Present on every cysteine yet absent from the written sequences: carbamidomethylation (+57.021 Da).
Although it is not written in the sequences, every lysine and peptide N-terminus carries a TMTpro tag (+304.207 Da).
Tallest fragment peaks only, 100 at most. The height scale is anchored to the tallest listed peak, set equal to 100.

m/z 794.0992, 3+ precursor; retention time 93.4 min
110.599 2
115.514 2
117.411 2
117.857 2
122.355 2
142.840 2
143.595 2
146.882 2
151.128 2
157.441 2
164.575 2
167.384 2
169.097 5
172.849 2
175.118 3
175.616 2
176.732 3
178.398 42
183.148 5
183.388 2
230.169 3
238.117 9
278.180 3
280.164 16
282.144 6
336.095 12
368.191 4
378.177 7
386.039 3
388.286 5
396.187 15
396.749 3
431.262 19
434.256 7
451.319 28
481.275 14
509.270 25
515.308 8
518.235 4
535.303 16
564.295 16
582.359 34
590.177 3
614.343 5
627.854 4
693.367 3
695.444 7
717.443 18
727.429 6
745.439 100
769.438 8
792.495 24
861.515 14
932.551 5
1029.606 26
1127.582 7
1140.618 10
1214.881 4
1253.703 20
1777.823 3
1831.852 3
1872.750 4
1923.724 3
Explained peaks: 169.097 = internal-PA, 282.144 = internal-PPS, 336.095 = internal-PAS[Phospho], 396.187 = internal-PPSN, 396.749 = y_4^2+, 431.262 = y_5-H3PO4^2+, 434.256 = b_1, 451.319 = y_1, 509.270 = internal-PPSNL, 515.308 = y_7-H3PO4^2+, 535.303 = b_2, 564.295 = y_7^2+, 582.359 = y_2, 614.343 = b_3-H2O, 695.444 = y_3, 717.443 = a_4, 727.429 = b_4-H2O, 745.439 = b_4, 769.438 = y_12-H3PO4^2+, 792.495 = y_4, 861.515 = y_5-H3PO4, 932.551 = y_6-H3PO4, 1029.606 = y_7-H3PO4, 1127.582 = y_7, 1140.618 = b_8, 1253.703 = b_9
Top hit: ETPLPPSNLPAS[Phospho]PLMK (0.99)
Formula: C92[13C]14H177N20[15N]4O32PS
Calculated monoisotopic mass: 2379.2770 Da
Precursor mass error: -0.5 ppm
Bond coverage: 9 of 15
Species: Homo sapiens

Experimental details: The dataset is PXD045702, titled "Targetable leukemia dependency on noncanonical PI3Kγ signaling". Taxonomy: Homo sapiens. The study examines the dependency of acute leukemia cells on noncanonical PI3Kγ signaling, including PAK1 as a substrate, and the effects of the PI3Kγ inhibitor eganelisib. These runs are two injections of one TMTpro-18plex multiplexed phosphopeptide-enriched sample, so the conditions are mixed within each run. Sample conditions: extract: phosphopeptide enrichment (Fe-NTA). The sample was digested using trypsin. Fragmentation: HCD; instrument: Orbitrap Fusion Lumos.